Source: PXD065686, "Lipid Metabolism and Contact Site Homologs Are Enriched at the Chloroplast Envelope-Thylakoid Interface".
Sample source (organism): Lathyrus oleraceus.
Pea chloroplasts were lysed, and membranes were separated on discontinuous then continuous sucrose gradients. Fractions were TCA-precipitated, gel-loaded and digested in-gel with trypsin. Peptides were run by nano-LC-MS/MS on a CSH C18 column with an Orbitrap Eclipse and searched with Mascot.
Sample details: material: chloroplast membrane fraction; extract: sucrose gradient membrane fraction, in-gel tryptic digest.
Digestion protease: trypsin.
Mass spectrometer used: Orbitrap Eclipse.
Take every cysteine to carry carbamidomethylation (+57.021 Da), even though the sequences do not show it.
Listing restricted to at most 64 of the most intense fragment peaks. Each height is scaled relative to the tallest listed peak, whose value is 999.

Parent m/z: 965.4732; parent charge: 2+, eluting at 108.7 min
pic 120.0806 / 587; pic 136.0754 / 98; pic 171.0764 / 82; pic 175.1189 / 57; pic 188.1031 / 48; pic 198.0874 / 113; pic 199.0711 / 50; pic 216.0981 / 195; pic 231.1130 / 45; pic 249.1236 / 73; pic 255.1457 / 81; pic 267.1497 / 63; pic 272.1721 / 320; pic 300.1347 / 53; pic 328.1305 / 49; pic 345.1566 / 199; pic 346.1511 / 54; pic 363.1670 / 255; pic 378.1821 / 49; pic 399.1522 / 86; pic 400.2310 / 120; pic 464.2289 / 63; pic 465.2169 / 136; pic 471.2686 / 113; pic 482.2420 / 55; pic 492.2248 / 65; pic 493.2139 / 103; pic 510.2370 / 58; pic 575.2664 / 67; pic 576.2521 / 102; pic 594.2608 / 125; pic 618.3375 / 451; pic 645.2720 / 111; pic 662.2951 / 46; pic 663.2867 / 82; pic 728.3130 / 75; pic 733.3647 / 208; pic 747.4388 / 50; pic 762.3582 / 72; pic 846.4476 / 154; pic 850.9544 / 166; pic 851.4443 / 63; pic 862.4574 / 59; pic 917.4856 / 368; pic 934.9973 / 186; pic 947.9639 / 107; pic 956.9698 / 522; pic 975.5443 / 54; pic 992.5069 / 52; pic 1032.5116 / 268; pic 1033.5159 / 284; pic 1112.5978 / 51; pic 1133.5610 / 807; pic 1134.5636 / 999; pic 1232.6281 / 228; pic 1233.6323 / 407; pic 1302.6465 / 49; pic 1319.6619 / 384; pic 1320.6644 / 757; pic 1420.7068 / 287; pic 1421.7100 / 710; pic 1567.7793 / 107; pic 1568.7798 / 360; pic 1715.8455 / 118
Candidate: QSFFTSVTDALDFAQPR
Estimated confidence: 0.99
Explained intensity: 59%
Bonds covered: 15 of 16
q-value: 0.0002
From protein: GATA-type transcription activator N-terminal domain-containing protein (KIW84_052150, A0A9D4WP18)
Taxon: Pisum sativum
Assigned peaks: 175.1189 = y1, 272.1721 = y2, 400.2310 = y3, 471.2686 = y4, 618.3375 = y5, 733.3647 = y6, 846.4476 = y7, 917.4856 = y8, 1032.5116 = y9, 1133.5610 = y10, 1232.6281 = y11, 1319.6619 = y12, 1420.7068 = y13, 1567.7793 = y14, 216.0981 = b2, 363.1670 = b3, 510.2370 = b4, 255.1457 = y2-NH3, 1302.6465 = y12-NH3, 198.0874 = b2-H2O, 199.0711 = b2-NH3, 345.1566 = b3-H2O, 492.2248 = b4-H2O, 493.2139 = b4-NH3, 594.2608 = b5-NH3, 188.1031 = a2, 482.2420 = a4, 231.1130 = int FT-H2O, 249.1236 = int FT, 120.0806 = F immonium, 1033.5159 = y9 M+1, 1134.5636 = y10 M+1